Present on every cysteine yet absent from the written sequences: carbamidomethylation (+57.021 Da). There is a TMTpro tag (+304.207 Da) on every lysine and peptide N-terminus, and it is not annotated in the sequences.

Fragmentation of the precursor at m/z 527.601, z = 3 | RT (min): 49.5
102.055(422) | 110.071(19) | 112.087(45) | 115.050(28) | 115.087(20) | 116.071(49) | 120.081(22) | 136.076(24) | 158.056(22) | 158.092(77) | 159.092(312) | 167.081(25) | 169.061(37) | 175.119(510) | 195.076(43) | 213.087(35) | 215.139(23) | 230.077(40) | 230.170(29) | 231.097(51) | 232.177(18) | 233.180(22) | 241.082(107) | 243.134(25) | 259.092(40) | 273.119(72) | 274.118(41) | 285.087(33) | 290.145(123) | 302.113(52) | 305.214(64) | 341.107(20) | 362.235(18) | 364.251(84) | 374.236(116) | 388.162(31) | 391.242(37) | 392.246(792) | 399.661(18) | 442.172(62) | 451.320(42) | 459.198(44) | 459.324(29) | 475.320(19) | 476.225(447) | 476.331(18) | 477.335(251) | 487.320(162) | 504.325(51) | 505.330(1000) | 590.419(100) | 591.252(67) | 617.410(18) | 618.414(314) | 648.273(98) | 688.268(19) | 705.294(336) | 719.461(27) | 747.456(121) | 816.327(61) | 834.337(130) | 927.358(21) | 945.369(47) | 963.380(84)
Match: SLIEEGGDWDR, 99%
Mods: only the fixed ones
Theoretical neutral mass: 1579.7803 Da
Backbone bonds with an ion: 10 of 10
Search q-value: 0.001
Protein's organism: Homo sapiens
Fragment ions: 102.055 [imm(E)]; 112.087 [imm(R-NH3)]; 115.050 [internal-GG]; 158.092 [y1-NH3]; 159.092 [imm(W)]; 175.119 [y1]; 215.139 [internal-IE-CO]; 230.077 [internal-GGD]; 231.097 [internal-EE-CO]; 241.082 [internal-EE-H2O]; 243.134 [internal-IE]; 259.092 [internal-EE]; 273.119 [y2-NH3]; 274.118 [internal-DW-CO]; 290.145 [y2]; 302.113 [internal-DW]; 305.214 [cleaved tag]; 364.251 [a1]; 392.246 [b1]; 459.198 [y3-NH3]; 476.225 [y3]; 477.335 [a2]; 487.320 [b2-H2O]; 505.330 [b2]; 590.419 [a3]; 591.252 [y4]; 618.414 [b3]; 648.273 [y5]; 688.268 [y6-NH3]; 705.294 [y6]; 719.461 [a4]; 747.456 [b4]; 816.327 [y7-H2O]; 834.337 [y7]; 945.369 [y8-H2O]; 963.380 [y8]

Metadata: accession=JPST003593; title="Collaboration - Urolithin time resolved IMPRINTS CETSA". Sample origin: Homo sapiens. The sample: strain: HEK293; material: cells; fraction: 2. Protease: trypsin. Instrument: Q Exactive; fragmentation: HCD.